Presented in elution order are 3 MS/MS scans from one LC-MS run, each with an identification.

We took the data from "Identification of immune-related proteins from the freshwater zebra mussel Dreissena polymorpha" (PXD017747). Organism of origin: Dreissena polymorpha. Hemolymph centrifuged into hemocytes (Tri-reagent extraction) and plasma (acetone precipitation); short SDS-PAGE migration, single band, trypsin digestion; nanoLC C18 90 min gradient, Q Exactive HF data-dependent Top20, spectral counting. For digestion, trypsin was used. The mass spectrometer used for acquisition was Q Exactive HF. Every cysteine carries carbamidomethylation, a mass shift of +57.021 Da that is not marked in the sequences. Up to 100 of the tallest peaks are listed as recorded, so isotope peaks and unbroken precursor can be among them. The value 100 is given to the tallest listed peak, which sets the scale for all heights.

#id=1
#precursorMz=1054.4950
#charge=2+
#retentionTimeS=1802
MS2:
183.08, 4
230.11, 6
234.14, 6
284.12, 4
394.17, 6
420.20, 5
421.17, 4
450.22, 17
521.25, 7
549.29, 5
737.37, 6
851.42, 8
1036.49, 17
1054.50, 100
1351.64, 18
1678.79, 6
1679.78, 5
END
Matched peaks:
m/z 234.14: y2 +SK
m/z 450.22: y4 +SE
m/z 549.29: y5 +V
m/z 737.37: y7 +ST
m/z 851.42: y8 +N
m/z 1351.64: y13
m/z 1678.79: y16 +AQQ
m/z 183.08: b2-18
m/z 284.12: b3-18
m/z 230.11: int. TQ
Leading candidate: EATQAQQGDQSLNSTVSESK (confidence 0.90)
Matched intensity: 36%
Cleavages seen: 7 of 19
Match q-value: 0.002
Taxon: Dreissena polymorpha
Measured neutral mass: 2106.975 Da

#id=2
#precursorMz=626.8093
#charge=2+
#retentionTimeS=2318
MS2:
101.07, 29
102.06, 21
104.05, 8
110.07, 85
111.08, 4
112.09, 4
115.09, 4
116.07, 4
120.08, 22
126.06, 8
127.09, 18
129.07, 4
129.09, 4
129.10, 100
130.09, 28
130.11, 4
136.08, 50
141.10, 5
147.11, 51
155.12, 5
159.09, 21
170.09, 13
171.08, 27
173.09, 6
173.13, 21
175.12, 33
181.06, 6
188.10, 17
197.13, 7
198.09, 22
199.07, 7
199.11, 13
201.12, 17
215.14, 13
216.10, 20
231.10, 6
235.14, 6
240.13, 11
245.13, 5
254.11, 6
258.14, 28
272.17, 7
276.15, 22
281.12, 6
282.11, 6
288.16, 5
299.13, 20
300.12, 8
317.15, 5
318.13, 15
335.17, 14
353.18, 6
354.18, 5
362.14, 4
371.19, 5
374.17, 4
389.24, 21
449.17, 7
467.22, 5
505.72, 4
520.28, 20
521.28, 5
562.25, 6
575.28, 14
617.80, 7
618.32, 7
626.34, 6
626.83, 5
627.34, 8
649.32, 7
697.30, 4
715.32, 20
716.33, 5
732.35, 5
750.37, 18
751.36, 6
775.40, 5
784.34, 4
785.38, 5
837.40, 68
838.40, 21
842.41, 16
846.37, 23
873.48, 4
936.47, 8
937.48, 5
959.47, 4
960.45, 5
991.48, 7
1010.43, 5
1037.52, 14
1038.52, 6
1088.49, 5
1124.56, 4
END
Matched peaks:
m/z 147.11: y1 +K
m/z 276.15: y2 +E
m/z 389.24: y3 +L
m/z 520.28: y4 +M
m/z 649.32: y5 +E
m/z 750.37: y6 +T
m/z 837.40: y7 +S
m/z 936.47: y8 +V
m/z 1037.52: y9 +T
m/z 1124.56: y10 +S
m/z 216.10: b2 +QS
m/z 317.15: b3 +T
m/z 129.10: y1-18
m/z 130.09: y1-17
m/z 258.14: y2-18
m/z 732.35: y6-18
m/z 198.09: b2-18
m/z 199.07: b2-17
m/z 299.13: b3-18
m/z 300.12: b3-17
m/z 715.32: b7-18
m/z 846.37: b8-18
m/z 1088.49: b10-18
m/z 101.07: a1
m/z 188.10: a2
m/z 617.80: p-18^2+
m/z 173.13: int. TV-28
m/z 201.12: int. TV
m/z 231.10: int. TE
m/z 245.13: int. ML
m/z 288.16: int. STV
m/z 318.13: int. STE
m/z 362.14: int. TEM
m/z 374.17: int. EML
m/z 449.17: int. STEM
m/z 102.06: imm. E
m/z 104.05: imm. M
m/z 130.11: y1-18 isotope
m/z 521.28: y4 isotope
m/z 751.36: y6 isotope
m/z 838.40: y7 isotope
m/z 1038.52: y9 isotope
Leading candidate: QSTVSTEMLEK (confidence 0.99)
Matched intensity: 57%
Cleavages seen: 10 of 10
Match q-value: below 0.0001
Taxon: Dreissena polymorpha
Measured neutral mass: 1251.604 Da

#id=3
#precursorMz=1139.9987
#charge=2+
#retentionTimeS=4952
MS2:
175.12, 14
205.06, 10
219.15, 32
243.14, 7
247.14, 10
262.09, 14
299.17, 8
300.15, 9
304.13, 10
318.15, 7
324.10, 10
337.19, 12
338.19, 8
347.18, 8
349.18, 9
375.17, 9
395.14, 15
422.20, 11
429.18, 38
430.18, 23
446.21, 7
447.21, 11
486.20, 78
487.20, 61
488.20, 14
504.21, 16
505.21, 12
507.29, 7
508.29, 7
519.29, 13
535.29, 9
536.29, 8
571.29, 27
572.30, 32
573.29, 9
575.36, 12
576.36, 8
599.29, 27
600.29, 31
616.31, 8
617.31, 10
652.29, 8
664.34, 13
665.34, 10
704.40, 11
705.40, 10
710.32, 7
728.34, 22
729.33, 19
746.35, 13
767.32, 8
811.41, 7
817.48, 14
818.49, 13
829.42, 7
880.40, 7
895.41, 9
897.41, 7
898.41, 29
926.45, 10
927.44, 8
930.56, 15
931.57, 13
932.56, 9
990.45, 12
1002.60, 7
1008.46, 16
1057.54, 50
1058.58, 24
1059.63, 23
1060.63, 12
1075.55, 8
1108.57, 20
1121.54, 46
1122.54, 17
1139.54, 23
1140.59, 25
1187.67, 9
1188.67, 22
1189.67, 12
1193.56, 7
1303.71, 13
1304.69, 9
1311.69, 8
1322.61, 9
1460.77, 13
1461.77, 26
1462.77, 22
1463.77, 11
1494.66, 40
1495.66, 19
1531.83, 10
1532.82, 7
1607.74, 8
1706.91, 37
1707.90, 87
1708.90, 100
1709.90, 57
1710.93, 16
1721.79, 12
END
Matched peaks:
m/z 175.12: y1 +R
m/z 895.41: y7
m/z 1193.56: y10 +NAL
m/z 1322.61: y11 +E
m/z 1494.66: y13 +GD
m/z 1607.74: y14 +I
m/z 1721.79: y15 +N
m/z 324.10: b2 +YC
m/z 395.14: b3 +A
m/z 710.32: y12-18^2+
m/z 767.32: b6-18
m/z 1495.66: y13 isotope
Leading candidate: YCAYNIGDENALSELMEMR (confidence 0.90)
Matched intensity: 9%
Cleavages seen: 9 of 18
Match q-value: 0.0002
Taxon: Dreissena polymorpha
Measured neutral mass: 2277.983 Da